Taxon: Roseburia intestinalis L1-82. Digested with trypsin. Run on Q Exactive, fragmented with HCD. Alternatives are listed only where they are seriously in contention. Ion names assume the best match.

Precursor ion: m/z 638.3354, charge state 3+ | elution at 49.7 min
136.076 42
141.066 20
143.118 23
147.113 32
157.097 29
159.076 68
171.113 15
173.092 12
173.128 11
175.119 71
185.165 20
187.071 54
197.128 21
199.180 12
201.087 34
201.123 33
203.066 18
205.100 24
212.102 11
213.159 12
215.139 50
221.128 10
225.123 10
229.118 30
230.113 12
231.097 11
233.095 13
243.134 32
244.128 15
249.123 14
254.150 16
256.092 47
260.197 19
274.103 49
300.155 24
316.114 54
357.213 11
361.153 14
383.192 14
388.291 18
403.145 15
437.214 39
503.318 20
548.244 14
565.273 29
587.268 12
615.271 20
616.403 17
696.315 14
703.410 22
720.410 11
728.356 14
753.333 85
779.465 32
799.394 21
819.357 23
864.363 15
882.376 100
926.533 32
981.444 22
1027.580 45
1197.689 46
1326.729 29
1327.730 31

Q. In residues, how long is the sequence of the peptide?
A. 17 residues long.

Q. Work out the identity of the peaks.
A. imm Y at 136.076; b2-18 at 141.066; y1 at 147.113; b2 at 159.076; b3-18 at 256.092; y2 at 260.197; b3 at 274.103; internal-IEG at 300.155; internal-DAE at 316.114; internal-LDK at 357.213; y3 at 388.291; internal-SDAE at 403.145; y4 at 503.318; b6 at 587.268; y5 at 616.403; y12^2 at 720.410; y6 at 779.465; y7 at 926.533; y8 at 1027.580; y10 at 1197.689; y11 at 1326.729; y11 iso1 at 1327.730

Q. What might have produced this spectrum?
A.
1) ASDAEIEGLTFYLDKLK, probability 99%

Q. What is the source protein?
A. HTH-type transcriptional regulator Mce2R (mce2R, C7GDT8), residues 124 to 140.

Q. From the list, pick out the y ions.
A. y1, y2, y3, y4, y5, y6, y7, y8, y10, y11 and y12.

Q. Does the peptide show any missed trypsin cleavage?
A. 1, C-terminal to K15.

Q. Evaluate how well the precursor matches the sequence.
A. Theoretical m/z 638.3349; mass error +0.7 ppm.